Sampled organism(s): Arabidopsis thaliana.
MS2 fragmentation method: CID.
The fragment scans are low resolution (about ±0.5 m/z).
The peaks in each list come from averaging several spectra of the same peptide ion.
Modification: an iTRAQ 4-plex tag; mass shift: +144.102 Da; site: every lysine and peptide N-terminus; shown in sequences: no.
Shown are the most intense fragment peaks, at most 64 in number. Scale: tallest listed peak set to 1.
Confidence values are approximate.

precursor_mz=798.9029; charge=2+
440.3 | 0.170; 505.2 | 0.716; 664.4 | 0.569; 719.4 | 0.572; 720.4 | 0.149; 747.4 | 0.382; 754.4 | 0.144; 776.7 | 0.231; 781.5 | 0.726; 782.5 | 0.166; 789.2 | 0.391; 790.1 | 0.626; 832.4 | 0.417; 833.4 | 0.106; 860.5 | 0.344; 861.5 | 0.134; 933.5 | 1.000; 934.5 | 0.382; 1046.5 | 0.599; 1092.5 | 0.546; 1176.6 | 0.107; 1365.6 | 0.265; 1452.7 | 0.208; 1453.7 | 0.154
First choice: GGYEITIVDASN(deam)GR (confidence 90%)
Modifications: deamidation on N12 | Formula: C65[13C]3H109N18[15N]O25 | Monoisotopic mass: 1595.7913 Da | Explained intensity: 75% | Bonds covered: 6 of 13
Labelled peaks:
| m/z | ion |
|---|---|
| 505.2 | y5 |
| 664.4 | b5 |
| 719.4 | y7 |
| 720.4 | y7 isotope |
| 747.4 | b6-H2O |
| 790.1 | prec-H2O++ |
| 832.4 | y8 |
| 833.4 | y8 isotope |
| 860.5 | b7-H2O |
| 861.5 | b7-H2O isotope |
| 933.5 | y9 |
| 934.5 | y9 isotope |
| 1046.5 | y10 |
| 1092.5 | b9 |
| 1365.6 | b12 |